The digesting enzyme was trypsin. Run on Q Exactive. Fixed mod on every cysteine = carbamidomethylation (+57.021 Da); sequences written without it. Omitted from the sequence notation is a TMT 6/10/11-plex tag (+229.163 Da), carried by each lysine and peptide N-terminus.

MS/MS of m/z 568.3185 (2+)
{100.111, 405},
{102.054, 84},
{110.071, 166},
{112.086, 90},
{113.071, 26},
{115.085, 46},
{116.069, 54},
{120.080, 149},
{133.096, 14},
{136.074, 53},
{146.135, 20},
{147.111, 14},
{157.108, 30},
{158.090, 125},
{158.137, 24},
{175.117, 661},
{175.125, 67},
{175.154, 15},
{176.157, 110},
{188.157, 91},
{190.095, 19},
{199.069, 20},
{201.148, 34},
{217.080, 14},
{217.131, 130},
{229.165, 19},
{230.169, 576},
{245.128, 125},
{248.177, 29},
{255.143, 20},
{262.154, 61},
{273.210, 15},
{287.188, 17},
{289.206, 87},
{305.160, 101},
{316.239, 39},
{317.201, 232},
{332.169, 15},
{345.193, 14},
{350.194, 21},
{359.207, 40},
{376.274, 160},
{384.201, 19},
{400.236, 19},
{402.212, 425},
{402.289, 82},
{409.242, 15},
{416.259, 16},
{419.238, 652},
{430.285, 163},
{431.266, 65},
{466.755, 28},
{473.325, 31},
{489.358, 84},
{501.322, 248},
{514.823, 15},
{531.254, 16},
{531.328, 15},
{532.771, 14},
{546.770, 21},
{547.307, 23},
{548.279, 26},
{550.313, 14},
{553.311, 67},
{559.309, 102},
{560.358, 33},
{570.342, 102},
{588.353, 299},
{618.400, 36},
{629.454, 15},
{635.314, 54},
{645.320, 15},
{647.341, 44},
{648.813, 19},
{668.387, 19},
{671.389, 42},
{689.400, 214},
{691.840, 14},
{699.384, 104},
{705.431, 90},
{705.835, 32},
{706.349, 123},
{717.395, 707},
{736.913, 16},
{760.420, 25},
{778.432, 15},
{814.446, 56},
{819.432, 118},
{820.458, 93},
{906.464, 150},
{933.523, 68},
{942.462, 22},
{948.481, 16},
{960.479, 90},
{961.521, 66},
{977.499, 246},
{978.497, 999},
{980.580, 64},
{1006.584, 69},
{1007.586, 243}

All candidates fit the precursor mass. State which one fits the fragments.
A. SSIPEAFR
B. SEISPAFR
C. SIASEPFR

Answer: C (SIASEPFR). The b and y ions that match come to 5 for A, 5 for B and 13 for C.

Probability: 99%
Interpreted peaks: 102.054 immonium E, 112.086 immonium R-NH3, 120.080 immonium F, 157.108 y1-H2O, 158.090 y1-NH3, 175.117 y1, 199.069 SE-H2O internal, 217.080 SE internal, 217.131 PF-CO internal, 230.169 whole tag, 245.128 PF internal, 289.206 a1, 305.160 y2-NH3, 317.201 b1, 402.212 y3-NH3, 402.289 a2, 419.238 y3, 430.285 b2, 473.325 a3, 501.322 b3, 531.254 y4-NH3, 548.279 y4, 559.309 precursor-H2O++, 560.358 a4, 570.342 b4-H2O, 588.353 b4, 635.314 y5, 689.400 a5, 699.384 b5-H2O, 706.349 y6, 717.395 b5, 814.446 b6, 819.432 y7, 933.523 a7, 961.521 b7